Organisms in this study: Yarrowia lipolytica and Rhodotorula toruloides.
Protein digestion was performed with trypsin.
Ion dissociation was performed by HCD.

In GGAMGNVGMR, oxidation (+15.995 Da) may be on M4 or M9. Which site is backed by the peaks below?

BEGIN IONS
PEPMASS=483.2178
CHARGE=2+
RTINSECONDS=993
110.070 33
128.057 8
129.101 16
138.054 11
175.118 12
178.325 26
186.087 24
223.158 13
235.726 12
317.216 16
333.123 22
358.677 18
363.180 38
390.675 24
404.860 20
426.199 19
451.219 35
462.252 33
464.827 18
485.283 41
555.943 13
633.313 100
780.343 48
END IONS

GGAM[Oxidation]GNVGMR, modified at M4. Checked against y3 at 363.180, y4 at 462.252 and y6 at 633.313: M4 fits, no fit for M9.

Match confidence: 99%
Peaks accounted for: 175.118 (y1) | 186.087 (b3) | 333.123 (b4) | 358.677 (y7-CH4SO++) | 363.180 (y3) | 390.675 (y7++) | 426.199 (y8++) | 451.219 (parent-CH4SO++) | 462.252 (y4) | 633.313 (y6) | 780.343 (y7)